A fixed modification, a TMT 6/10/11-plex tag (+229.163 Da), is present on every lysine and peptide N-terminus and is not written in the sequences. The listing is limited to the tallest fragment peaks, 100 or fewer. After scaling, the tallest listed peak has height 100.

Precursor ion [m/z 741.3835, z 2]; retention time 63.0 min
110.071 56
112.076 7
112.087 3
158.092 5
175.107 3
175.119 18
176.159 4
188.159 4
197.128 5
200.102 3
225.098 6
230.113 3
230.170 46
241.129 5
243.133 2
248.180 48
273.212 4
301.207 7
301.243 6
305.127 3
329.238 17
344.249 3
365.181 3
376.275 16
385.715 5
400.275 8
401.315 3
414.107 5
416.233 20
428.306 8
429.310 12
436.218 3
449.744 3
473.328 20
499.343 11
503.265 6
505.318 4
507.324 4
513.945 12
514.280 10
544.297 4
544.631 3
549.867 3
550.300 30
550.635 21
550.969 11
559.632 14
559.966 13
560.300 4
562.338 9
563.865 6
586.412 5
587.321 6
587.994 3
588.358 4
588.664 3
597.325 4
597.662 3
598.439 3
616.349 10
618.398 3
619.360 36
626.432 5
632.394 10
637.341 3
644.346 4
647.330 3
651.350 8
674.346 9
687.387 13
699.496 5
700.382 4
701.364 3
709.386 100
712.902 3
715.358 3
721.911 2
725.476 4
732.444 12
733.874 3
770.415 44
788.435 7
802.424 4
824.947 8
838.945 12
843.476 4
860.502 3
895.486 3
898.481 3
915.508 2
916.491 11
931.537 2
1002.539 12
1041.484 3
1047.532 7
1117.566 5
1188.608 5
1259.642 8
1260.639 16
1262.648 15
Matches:
  ADSLATQMLM[Oxidation]R (confident)
Modified residues: oxidation on M10
Bonds covered: 9 of 10
Protein match: Sarcalumenin (SRL, F6WRB4)
Position in protein: 616-626
Protein's organism: Equus caballus
Neutral mass: 1480.752 Da
Residues whose order the peaks leave open: L9-M10
Assignments: imm. R-17 112.087, y1-17 158.092, y1 175.119, whole tag 230.170, a1 273.212, b1 301.207, y2-17 305.127, b2 416.233, b3 503.265, a4 588.358, b4 616.349, b5 687.387, p-64^2+ 709.386, b6 788.435, y7-64 802.424, b7-18 898.481, y8-64 915.508, b7 916.491, y9-64 1002.539, b8 1047.532, y10-64 1117.566

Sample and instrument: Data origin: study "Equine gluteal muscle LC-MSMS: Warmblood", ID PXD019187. The origin of the sample is Equus caballus. Conditions of this sample: strain: Warmblood; material: gluteus medius muscle; mixed groups: myofibrillar myopathy and control horses in one TMT10 set; extract: RIPA buffer protein extract, tryptic peptides. Proteins were cut into peptides with trypsin. Instrument: Q Exactive HF.